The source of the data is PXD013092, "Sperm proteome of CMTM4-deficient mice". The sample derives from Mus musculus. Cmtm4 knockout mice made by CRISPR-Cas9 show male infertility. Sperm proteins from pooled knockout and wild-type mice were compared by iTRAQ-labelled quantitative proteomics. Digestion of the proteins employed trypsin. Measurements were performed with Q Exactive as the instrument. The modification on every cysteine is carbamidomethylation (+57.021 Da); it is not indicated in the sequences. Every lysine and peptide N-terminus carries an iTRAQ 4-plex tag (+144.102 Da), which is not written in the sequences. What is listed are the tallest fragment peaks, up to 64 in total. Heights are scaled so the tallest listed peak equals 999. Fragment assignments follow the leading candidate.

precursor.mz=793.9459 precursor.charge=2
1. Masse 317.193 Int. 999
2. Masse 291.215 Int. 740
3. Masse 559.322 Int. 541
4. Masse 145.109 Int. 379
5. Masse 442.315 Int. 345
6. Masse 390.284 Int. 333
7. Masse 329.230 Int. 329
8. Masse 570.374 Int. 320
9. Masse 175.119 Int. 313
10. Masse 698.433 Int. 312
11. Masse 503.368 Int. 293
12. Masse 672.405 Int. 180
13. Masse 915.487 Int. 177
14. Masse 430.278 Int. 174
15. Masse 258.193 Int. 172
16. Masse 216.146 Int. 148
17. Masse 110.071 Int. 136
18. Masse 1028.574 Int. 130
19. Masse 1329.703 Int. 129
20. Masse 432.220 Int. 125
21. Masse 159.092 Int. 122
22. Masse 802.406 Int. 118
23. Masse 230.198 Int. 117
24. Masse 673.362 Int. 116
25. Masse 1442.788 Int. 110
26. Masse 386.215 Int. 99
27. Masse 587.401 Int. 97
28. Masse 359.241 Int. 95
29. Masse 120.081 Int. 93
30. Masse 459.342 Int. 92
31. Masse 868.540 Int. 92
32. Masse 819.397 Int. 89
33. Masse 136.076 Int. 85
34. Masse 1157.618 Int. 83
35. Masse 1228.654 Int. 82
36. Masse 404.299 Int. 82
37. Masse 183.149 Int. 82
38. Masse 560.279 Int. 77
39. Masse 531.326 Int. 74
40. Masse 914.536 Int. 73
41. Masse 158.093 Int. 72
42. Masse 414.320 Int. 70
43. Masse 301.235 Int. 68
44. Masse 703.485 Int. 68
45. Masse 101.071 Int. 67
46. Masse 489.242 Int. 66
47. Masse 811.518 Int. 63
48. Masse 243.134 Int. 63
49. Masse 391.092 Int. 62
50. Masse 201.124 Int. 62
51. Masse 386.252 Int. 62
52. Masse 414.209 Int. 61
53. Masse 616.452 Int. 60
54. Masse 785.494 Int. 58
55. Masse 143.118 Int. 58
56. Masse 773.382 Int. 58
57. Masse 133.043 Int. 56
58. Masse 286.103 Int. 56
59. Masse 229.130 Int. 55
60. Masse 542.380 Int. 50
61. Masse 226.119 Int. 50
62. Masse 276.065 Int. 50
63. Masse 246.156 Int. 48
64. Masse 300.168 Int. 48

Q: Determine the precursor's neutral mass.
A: The value is 1585.877 Da, the product of (m/z − 1.00728) and 2.

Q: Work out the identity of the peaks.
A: intact tag (145.109), int. GAP (226.119), a1 (230.198), b1 (258.193), y1 (291.215), a2 (301.235), b2 (329.230), b3 (430.278), a4 (531.326), b4 (559.322), b5 (673.362), y8 (914.536), y9 (1028.574), y10 (1157.618), y12 (1329.703)

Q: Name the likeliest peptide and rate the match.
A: IATENGAPMPLGK
Estimated probability: 0.95
Close rivals: n/a

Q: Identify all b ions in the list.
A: b1, b2, b3, b4 and b5.